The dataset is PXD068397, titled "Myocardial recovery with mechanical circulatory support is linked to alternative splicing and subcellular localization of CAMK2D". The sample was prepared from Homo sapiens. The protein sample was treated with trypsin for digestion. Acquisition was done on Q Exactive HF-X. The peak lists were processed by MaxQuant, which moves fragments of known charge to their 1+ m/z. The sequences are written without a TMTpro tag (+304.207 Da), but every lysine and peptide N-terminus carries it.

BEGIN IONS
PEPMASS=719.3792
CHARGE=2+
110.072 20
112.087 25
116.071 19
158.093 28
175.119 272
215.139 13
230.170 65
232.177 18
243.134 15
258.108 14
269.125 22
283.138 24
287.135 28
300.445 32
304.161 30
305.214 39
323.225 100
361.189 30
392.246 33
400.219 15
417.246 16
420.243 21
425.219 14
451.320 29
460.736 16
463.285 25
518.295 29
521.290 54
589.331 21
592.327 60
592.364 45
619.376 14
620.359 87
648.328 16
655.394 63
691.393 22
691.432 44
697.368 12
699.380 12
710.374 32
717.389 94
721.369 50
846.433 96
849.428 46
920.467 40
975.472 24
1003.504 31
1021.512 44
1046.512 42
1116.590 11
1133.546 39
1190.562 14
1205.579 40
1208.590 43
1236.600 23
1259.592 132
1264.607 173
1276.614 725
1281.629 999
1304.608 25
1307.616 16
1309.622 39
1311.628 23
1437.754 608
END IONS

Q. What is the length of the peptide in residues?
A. Its length is 10 residues.

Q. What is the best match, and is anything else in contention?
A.
1) SAEEQATIER, probability 0.99

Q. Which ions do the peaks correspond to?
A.
1437.754,prec
175.119,y1
846.433,y7
717.389,y6
592.327,b3
721.369,b4
849.428,b5
1021.512,b7
1046.512,y9
920.467,b6
305.214,tag ion
392.246,b1
710.374,prec-H2O(2+)
1003.504,b7-H2O
304.161,y2
518.295,y4
158.093,y1-NH3
287.135,y2-NH3
463.285,b2
112.087,imm. R-NH3
975.472,y8
589.331,y5
417.246,y3
400.219,y3-NH3
699.380,y6-H2O
1116.590,b8-H2O

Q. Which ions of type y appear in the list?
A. y1, y2, y3, y4, y5, y6, y7, y8 and y9.

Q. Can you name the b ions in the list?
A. b1, b2, b3, b4, b5, b6 and b7.

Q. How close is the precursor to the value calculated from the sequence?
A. The calculated m/z equals 719.3789; accordingly, the error equals +0.5 ppm.

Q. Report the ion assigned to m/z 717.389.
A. m/z 717.389 corresponds to y6, i.e. the last 6 residues (QATIER), charge 1+.